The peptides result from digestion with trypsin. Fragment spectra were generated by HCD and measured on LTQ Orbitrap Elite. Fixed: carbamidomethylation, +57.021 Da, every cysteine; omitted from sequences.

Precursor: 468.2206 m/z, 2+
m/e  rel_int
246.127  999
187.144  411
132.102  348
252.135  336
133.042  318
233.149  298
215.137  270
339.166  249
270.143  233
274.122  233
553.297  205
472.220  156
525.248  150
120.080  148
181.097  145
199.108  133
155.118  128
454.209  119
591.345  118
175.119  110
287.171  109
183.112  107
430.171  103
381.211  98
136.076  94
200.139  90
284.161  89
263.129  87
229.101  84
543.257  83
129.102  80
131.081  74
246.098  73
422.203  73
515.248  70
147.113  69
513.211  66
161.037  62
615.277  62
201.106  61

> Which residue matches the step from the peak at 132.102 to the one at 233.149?
Delta = 101.047; match: threonine (T) (residue mass 101.048).

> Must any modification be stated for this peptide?
No.

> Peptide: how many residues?
Residue count: 8.

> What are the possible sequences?
CLPTACTI
Confidence: 99%

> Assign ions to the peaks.
mz,ion
246.127,a2
132.102,y1
252.135,int. PTA-H2O
133.042,a1
233.149,y2
215.137,y2-H2O
270.143,int. PTA
274.122,b2
472.220,b4
525.248,b5-H2O
181.097,int. PT-H2O
199.108,int. PT
454.209,b4-H2O
430.171,int. PTAC
543.257,b5

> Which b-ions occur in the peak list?
b2, b4 and b5.

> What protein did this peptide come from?
von Willebrand factor (VWF, P04275), residues 2644 to 2651.